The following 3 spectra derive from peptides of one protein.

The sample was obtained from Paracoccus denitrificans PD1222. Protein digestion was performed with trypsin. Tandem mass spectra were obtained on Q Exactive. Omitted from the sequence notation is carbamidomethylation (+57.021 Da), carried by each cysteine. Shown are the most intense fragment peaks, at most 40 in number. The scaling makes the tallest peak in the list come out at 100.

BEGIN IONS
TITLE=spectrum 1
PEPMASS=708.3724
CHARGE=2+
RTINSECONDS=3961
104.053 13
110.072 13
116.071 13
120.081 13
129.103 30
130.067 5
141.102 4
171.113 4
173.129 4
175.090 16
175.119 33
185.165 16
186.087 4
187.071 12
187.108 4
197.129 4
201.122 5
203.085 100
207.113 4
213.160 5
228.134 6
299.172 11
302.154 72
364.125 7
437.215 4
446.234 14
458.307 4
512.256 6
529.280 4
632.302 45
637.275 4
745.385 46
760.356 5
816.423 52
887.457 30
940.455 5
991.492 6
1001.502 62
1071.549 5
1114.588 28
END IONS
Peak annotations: 175.12 = y1 +R, 446.23 = y4 +AAE, 632.30 = y6 +GE, 745.39 = y7 +I, 816.42 = y8 +A, 887.46 = y9 +A, 1001.50 = y10 +N, 1114.59 = y11 +I, 203.09 = b2 +MA, 302.15 = b3 +V, 529.28 = b5 +IN, 512.26 = b5-NH3, 175.09 = a2, 171.11 = internal AV, 185.17 = internal VI-CO, 186.09 = internal NA, 187.07 = internal GE, 213.16 = internal VI, 228.13 = internal IN, 299.17 = internal INA, 104.05 = M immonium
Call: MAVINAAIGEAAER (prob. 99%)

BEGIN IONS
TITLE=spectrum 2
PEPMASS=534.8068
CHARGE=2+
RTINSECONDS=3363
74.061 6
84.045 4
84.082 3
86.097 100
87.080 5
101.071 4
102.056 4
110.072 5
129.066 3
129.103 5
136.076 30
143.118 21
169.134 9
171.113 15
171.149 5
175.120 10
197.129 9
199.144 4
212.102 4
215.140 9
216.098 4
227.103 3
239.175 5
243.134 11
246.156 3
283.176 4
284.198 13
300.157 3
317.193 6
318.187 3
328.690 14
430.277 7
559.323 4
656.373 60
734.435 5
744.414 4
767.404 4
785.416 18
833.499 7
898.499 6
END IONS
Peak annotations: 175.12 = y1 +R, 246.16 = y2 +A, 317.19 = y3 +A, 430.28 = y4 +L, 559.32 = y5 +E, 656.37 = y6 +P, 328.69 = y6^2, 785.42 = y7 +E, 898.50 = y8 +I, 171.11 = b2 +GL, 284.20 = b3 +I, 767.40 = y7-H2O, 143.12 = a2, 215.14 = internal IE-CO, 227.10 = internal EP, 243.13 = internal IE, 84.05 = E-H2O immonium, 86.10 = L/I immonium, 102.06 = E immonium
Call: GLIEPELAAR (prob. 99%)

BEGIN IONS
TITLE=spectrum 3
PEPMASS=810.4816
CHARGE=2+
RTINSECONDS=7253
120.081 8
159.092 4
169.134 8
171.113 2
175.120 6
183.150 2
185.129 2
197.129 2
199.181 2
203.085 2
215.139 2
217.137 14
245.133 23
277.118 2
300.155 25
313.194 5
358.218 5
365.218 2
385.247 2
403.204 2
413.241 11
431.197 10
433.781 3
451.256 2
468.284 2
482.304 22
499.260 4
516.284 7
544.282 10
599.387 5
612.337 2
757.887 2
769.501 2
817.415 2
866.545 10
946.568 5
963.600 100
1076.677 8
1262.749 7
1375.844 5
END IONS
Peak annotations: 175.12 = y1 +R, 599.39 = y5, 769.50 = y7 +GL, 385.25 = y7^2, 866.55 = y8 +P, 433.78 = y8^2, 963.60 = y9 +P, 482.30 = y9^2, 1076.68 = y10 +L, 1262.75 = y12 +GE, 1375.84 = y13 +L, 245.13 = b2 +IM, 358.22 = b3 +L, 544.28 = b5 +GE, 946.57 = y9-NH3, 217.14 = a2, 516.28 = a5, 171.11 = internal LG, 197.13 = internal LT-H2O, 215.14 = internal LT, 300.16 = internal LGE, 365.22 = internal LPPG, 413.24 = internal LGEL, 431.20 = internal MLGE
Call: IMLGELPPGLPLTLR (prob. 99%)

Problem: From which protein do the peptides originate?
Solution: Transcriptional regulator, GntR family (Pden_3677, A1B8A0).

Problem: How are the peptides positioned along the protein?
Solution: IMLGELPPGLPLTLR (23-37), GLIEPELAAR (89-98), MAVINAAIGEAAER (111-124).

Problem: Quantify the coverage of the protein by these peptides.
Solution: In residues: 39 of 214, or 18%.